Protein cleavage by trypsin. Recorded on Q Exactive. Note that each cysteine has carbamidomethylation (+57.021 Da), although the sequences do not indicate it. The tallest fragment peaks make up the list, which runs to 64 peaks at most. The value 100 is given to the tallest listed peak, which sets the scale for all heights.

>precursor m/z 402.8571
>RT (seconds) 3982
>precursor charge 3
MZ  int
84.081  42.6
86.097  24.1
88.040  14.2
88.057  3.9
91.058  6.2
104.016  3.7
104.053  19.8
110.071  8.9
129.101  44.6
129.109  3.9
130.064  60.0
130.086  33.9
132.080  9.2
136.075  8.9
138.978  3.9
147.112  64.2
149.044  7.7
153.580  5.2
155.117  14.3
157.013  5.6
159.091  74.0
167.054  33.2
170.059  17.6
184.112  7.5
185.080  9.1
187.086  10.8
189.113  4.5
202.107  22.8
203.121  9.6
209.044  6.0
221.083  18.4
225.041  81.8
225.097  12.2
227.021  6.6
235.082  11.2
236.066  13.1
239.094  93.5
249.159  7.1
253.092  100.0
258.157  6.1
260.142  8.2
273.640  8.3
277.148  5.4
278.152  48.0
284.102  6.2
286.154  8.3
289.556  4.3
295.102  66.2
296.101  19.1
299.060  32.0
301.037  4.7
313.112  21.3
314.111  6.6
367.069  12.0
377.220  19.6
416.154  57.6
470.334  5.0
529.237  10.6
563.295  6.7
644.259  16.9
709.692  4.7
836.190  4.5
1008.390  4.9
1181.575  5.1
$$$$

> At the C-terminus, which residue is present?
K, lysine.

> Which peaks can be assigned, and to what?
147.112: y1; 278.152: y2; 377.220: y3; 189.113: y3^2; 563.295: y4; 253.092: b2; 416.154: b3; 529.237: b4; 644.259: b5; 129.101: y1-18; 130.086: y1-17; 260.142: y2-18; 273.640: y4-17^2; 235.082: b2-18; 88.040: a1; 225.097: a2; 258.157: internal WV-28; 286.154: internal WV; 84.081: immonium K-17; 86.097: immonium L/I; 104.053: immonium M; 110.071: immonium H; 136.075: immonium Y; 159.091: immonium W

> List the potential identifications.
DHYLDWVMK 99%

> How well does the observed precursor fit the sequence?
The calculated m/z is 402.8586, so the error is -3.7 ppm.

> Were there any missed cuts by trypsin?
None.

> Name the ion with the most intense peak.
The peak at m/z 253.092 belongs to b2, i.e. the first 2 residues (DH), charge 1+.

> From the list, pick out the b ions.
b2, b3, b4 and b5.